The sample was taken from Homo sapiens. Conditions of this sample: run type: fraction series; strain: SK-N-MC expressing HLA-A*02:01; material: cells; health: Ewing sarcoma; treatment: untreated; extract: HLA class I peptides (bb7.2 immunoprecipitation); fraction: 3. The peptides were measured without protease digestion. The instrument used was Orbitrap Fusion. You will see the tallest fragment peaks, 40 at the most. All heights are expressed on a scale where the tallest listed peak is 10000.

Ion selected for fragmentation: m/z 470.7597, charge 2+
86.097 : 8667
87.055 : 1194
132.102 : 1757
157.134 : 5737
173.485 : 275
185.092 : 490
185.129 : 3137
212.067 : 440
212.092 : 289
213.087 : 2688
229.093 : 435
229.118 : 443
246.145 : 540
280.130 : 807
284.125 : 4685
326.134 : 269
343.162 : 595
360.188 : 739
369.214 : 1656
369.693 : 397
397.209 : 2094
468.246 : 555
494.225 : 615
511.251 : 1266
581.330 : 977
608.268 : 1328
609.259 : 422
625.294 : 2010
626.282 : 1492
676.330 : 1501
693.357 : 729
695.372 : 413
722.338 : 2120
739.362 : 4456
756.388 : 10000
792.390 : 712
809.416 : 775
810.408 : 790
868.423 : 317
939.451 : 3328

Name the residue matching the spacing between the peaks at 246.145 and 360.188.
Gap of 114.043 observed, consistent with residue mass 114.043 for asparagine (N).

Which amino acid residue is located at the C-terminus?
Residue: leucine or isoleucine (L/I).

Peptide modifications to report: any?
No.

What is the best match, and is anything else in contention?
1) ALPDALNNL 0.99

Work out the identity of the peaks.
86.10 (immonium L/I); 87.06 (immonium N); 132.10 (y1+); 157.13 (a2+); 185.09 (int(PD-CO)); 185.13 (b2+); 213.09 (int(PD)); 229.09 (int(NN)); 229.12 (y2-NH3+); 246.15 (y2+); 284.13 (int(PDA)); 343.16 (y3-NH3+); 360.19 (y3+); 369.21 (a4+); 397.21 (b4+); 468.25 (b5+); 511.25 (int(PDALN)); 581.33 (b6+); 625.29 (int(PDALNN)); 695.37 (b7+); 739.36 (y7-NH3+); 756.39 (y7+); 792.39 (b8-NH3+); 809.42 (b8+)

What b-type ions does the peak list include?
b2, b4, b5, b6, b7 and b8.

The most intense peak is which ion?
m/z 756.388: y7+, the last 7 residues (PDALNNL), charge 1+.